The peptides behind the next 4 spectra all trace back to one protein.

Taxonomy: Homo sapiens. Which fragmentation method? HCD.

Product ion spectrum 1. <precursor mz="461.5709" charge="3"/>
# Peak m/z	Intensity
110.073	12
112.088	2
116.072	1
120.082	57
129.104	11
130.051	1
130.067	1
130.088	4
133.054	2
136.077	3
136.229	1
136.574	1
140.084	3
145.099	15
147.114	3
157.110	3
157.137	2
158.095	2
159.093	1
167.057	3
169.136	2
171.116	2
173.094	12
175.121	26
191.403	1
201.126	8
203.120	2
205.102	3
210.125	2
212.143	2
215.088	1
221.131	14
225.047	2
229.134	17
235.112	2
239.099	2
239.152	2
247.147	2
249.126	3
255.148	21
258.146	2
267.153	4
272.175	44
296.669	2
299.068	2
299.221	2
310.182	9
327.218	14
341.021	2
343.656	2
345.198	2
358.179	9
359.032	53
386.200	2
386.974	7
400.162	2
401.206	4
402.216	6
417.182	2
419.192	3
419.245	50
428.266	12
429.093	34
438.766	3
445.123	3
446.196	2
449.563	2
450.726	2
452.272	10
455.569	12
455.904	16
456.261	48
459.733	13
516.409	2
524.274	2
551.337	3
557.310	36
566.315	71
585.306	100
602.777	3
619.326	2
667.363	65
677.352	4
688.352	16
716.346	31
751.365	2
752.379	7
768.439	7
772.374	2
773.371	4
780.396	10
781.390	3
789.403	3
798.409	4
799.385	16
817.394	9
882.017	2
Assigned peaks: 175.121 is y1 | 272.175 is y2 | 419.245 is y3 | 210.125 is y3++ | 566.315 is y4 | 667.363 is y5 | 798.409 is y6 | 327.218 is b3 | 456.261 is b4 | 585.306 is b5 | 716.346 is b6 | 817.394 is b7 | 157.110 is y1-H2O | 158.095 is y1-NH3 | 255.148 is y2-NH3 | 402.216 is y3-NH3 | 780.396 is y6-H2O | 239.152 is b2-NH3 | 799.385 is b7-H2O | 299.221 is a3 | 428.266 is a4 | 557.310 is a5 | 688.352 is a6 | 789.403 is a7 | 455.569 is prec-H2O+++ | 171.116 is VA internal | 221.131 is TF-CO internal | 249.126 is TF internal | 112.088 is immonium R-NH3 | 120.082 is immonium F | 455.904 is prec-H2O+++ M+1
Possible identities:
1) RVAEEMTFFPR: high, 99%

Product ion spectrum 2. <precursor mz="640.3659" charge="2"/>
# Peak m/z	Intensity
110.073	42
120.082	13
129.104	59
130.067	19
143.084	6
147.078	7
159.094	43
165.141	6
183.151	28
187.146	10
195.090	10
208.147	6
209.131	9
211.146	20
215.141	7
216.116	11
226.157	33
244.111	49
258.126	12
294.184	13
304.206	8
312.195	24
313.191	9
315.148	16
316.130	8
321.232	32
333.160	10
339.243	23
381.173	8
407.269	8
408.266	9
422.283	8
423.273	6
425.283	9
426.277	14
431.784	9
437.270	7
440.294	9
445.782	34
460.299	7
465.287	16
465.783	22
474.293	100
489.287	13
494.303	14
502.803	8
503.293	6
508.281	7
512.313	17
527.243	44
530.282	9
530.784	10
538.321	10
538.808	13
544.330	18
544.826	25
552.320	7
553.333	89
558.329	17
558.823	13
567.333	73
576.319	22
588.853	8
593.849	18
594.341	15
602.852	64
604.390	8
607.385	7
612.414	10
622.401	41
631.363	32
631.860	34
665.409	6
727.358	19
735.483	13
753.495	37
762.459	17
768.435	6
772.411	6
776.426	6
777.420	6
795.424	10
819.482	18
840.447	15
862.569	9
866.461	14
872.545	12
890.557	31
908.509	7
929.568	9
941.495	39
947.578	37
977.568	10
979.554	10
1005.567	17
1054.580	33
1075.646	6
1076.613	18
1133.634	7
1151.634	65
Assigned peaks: 147.078 is y2 | 333.160 is y3 | 527.243 is y5 | 727.358 is y7 | 840.447 is y8 | 941.495 is y9 | 1054.580 is y10 | 1151.634 is y11 | 576.319 is y11++ | 226.157 is b2 | 339.243 is b3 | 440.294 is b4 | 753.495 is b7 | 890.557 is b8 | 445.782 is b8++ | 947.578 is b9 | 474.293 is b9++ | 567.333 is b10++ | 602.852 is b11++ | 315.148 is y3-H2O | 1133.634 is y11-H2O | 208.147 is b2-H2O | 209.131 is b2-NH3 | 321.232 is b3-H2O | 422.283 is b4-H2O | 622.401 is b6-H2O | 312.195 is b6-NH3++ | 735.483 is b7-H2O | 872.545 is b8-H2O | 437.270 is b8-NH3++ | 929.568 is b9-H2O | 465.287 is b9-H2O++ | 465.783 is b9-NH3++ | 558.329 is b10-H2O++ | 558.823 is b10-NH3++ | 593.849 is b11-H2O++ | 594.341 is b11-NH3++ | 631.363 is prec-H2O++ | 631.860 is prec-NH3++ | 183.151 is PL-CO internal | 187.146 is LT-CO internal | 195.090 is HG internal | 211.146 is PL internal | 215.141 is LT internal | 216.116 is GW-CO internal | 244.111 is GW internal | 258.126 is WA internal | 381.173 is HGW internal | 425.283 is PLTL internal | 512.313 is PLTLS internal | 110.073 is immonium H | 159.094 is immonium W
Possible identities:
1) KPLTLSLHGWAG: high, 99%

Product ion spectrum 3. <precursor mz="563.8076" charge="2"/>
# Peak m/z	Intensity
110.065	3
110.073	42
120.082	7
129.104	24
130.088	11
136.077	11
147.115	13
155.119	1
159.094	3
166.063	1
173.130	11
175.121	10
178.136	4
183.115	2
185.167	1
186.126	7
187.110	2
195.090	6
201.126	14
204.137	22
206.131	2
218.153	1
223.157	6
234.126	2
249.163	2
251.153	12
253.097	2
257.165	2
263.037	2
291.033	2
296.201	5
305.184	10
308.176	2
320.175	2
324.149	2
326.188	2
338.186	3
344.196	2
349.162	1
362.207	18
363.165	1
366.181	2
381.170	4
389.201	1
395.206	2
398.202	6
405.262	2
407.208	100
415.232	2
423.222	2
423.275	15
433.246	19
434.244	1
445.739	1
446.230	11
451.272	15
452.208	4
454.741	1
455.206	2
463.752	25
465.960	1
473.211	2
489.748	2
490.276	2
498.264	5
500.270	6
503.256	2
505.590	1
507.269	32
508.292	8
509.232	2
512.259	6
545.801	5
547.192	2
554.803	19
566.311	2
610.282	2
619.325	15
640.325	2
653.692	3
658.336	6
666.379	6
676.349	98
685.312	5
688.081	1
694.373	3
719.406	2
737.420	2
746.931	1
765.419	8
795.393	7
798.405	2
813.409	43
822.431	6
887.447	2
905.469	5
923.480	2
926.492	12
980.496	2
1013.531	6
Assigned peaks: 147.115 is y1 | 204.137 is y2 | 305.184 is y3 | 362.207 is y4 | 433.246 is y5 | 619.325 is y6 | 676.349 is y7 | 813.409 is y8 | 407.208 is y8++ | 926.492 is y9 | 463.752 is y9++ | 1013.531 is y10 | 507.269 is y10++ | 201.126 is b2 | 451.272 is b4 | 508.292 is b5 | 694.373 is b6 | 765.419 is b7 | 822.431 is b8 | 923.480 is b9 | 980.496 is b10 | 129.104 is y1-H2O | 130.088 is y1-NH3 | 186.126 is y2-H2O | 187.110 is y2-NH3 | 344.196 is y4-H2O | 415.232 is y5-H2O | 658.336 is y7-H2O | 795.393 is y8-H2O | 398.202 is y8-H2O++ | 454.741 is y9-H2O++ | 498.264 is y10-H2O++ | 183.115 is b2-H2O | 296.201 is b3-H2O | 490.276 is b5-H2O | 905.469 is b9-H2O | 173.130 is a2 | 423.275 is a4 | 666.379 is a6 | 737.420 is a7 | 554.803 is prec-H2O++ | 195.090 is HG internal | 223.157 is LH-CO internal | 251.153 is LH internal | 308.176 is LHG internal | 320.175 is SLH-H2O internal | 338.186 is SLH internal | 381.170 is HGW internal | 395.206 is SLHG internal | 452.208 is HGWA internal | 110.073 is immonium H | 159.094 is immonium W
Possible identities:
1) LSLHGWAGTGK: high, 99%

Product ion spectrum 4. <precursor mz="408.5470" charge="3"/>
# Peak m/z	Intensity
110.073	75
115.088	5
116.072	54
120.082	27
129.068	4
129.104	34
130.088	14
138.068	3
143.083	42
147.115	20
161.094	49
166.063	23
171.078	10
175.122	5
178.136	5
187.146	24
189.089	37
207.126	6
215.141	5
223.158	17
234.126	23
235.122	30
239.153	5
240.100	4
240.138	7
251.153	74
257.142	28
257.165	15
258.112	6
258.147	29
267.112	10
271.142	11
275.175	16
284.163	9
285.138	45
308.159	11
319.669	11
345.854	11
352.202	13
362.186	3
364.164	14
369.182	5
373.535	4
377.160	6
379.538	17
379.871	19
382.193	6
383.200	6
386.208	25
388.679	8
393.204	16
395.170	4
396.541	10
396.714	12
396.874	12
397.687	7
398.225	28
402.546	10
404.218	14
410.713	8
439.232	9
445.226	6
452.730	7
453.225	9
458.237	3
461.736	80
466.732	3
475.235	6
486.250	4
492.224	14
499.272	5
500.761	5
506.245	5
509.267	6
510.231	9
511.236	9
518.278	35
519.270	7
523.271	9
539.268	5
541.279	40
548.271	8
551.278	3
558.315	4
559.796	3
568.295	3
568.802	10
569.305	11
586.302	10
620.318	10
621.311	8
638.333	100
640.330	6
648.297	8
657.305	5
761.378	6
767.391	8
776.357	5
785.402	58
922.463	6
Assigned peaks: 147.115 is y1 | 275.175 is y2 | 404.218 is y3 | 541.279 is y4 | 271.142 is y4++ | 638.333 is y5 | 319.669 is y5++ | 785.402 is y6 | 393.204 is y6++ | 922.463 is y7 | 461.736 is y7++ | 308.159 is y7+++ | 518.278 is y8++ | 345.854 is y8+++ | 568.802 is y9++ | 379.538 is y9+++ | 189.089 is b2 | 439.232 is b4 | 586.302 is b5 | 410.713 is b7++ | 475.235 is b8++ | 539.268 is b9++ | 129.104 is y1-H2O | 130.088 is y1-NH3 | 257.165 is y2-H2O | 258.147 is y2-NH3 | 386.208 is y3-H2O | 523.271 is y4-H2O | 620.318 is y5-H2O | 621.311 is y5-NH3 | 767.391 is y6-H2O | 452.730 is y7-H2O++ | 453.225 is y7-NH3++ | 509.267 is y8-H2O++ | 559.796 is y9-H2O++ | 171.078 is b2-H2O | 284.163 is b3-H2O | 568.295 is b5-H2O | 161.094 is a2 | 402.546 is prec-H2O+++ | 187.146 is TL-CO internal | 207.126 is PH-CO internal | 215.141 is TL internal | 223.158 is LH-CO internal | 235.122 is PH internal | 240.100 is EQ-H2O internal | 251.153 is LH internal | 257.142 is HF-CO internal | 258.112 is EQ internal | 267.112 is HE internal | 285.138 is HF internal | 352.202 is TLH internal | 364.164 is PHE internal | 377.160 is HEQ-H2O internal | 382.193 is HFP internal | 395.170 is HEQ internal | 398.225 is LHF internal | 492.224 is PHEQ internal | 499.272 is TLHF internal | 511.236 is FPHE internal | 110.073 is immonium H | 120.082 is immonium F | 379.871 is y9+++ M+1 | 569.305 is y9++ M+1
Possible identities:
1) STLHFPHEQK: high, 99%

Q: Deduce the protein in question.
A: Torsin-1B (TOR1B, O14657).

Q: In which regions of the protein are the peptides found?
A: KPLTLSLHGWAG (101-112), LSLHGWAGTGK (105-115), STLHFPHEQK (141-150), RVAEEMTFFPR (306-316).

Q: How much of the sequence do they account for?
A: Of 336 residues, they cover 36 (11%).